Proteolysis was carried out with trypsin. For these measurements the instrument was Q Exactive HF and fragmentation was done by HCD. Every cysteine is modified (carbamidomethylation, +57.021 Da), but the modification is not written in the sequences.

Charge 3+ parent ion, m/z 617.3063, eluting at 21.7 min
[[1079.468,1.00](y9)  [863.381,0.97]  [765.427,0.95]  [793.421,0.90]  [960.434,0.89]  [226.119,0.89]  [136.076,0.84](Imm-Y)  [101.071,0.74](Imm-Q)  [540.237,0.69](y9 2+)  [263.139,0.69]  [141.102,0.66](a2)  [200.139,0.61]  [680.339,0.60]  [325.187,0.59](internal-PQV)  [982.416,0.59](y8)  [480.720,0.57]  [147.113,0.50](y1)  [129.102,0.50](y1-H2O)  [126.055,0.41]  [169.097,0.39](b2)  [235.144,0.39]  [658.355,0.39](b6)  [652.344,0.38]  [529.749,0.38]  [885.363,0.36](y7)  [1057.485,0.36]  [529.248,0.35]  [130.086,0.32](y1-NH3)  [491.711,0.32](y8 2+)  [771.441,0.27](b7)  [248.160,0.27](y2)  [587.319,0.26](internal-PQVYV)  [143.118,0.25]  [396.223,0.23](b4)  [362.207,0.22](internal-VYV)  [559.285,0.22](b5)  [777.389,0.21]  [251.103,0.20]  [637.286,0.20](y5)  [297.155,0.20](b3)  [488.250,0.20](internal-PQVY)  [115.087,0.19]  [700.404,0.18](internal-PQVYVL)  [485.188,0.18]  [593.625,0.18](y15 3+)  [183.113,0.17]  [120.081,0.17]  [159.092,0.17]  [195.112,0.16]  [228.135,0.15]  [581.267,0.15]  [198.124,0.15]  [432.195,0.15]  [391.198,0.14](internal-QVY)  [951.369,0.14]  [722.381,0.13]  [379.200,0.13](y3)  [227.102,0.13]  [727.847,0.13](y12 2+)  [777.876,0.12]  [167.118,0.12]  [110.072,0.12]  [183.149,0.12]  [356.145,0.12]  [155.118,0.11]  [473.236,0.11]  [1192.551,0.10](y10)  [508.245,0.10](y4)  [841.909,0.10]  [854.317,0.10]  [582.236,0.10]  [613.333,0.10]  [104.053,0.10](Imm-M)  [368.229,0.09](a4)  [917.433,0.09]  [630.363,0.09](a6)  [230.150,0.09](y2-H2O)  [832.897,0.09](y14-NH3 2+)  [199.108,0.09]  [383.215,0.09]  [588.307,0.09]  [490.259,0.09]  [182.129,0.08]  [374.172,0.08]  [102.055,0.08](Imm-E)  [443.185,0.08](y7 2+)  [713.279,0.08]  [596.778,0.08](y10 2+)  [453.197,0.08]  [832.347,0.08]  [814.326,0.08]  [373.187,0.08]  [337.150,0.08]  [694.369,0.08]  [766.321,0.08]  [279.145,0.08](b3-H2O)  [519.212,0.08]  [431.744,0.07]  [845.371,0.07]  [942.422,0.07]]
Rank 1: APQVYVLPPPEEEMTK with a sodium ion in place of a proton (+21.982 Da) (unlocalised)
Reliability: 90%
Measured neutral mass: 1848.897 Da